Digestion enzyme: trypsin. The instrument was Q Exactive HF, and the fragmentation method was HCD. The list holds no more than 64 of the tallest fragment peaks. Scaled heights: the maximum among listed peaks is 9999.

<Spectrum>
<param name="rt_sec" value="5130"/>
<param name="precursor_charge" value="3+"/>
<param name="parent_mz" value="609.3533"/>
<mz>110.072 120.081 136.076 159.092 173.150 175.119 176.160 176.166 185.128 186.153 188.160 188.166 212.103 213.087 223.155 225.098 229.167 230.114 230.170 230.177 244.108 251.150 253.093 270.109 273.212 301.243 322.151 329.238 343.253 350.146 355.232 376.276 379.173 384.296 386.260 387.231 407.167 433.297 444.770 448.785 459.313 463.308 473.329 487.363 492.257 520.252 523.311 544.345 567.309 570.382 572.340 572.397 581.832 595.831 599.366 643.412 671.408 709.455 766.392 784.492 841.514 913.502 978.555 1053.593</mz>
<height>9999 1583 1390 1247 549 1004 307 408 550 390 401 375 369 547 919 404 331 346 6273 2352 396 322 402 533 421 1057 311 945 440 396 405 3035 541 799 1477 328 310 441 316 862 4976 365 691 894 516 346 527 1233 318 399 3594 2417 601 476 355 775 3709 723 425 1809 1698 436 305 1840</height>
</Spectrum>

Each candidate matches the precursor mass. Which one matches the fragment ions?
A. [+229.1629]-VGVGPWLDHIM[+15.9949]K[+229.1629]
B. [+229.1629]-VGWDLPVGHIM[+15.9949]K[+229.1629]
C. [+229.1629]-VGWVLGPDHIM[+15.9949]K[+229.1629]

C
b and y ions matched in the spectrum: 7 for A, 8 for B and 11 for C.

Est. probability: 99%
Assignments: {"imm H": 110.072, "cleaved tag": 230.170, "y2-CH4SO": 459.313, "b4": 671.408, "b3": 572.340, "y1": 376.276, "y3-CH4SO": 572.397, "b8": 1053.593, "b5": 784.492, "b6": 841.514, "b2": 386.260, "imm W": 159.092, "a3": 544.345, "a1": 301.243, "b1": 329.238, "int. HI-CO": 223.155, "a4": 643.412, "y4-CH4SO": 709.455, "int. PD": 213.087, "int. GPD": 270.109, "y2": 523.311, "b9++": 595.831, "y4-CH4SO++": 355.232, "int. DH-CO": 225.098, "int. DH": 253.093, "int. GW": 244.108, "int. PDH": 350.146, "y4++": 387.231, "int. HI": 251.150, "int. GPDH": 407.167, "y7-CH4SO": 978.555}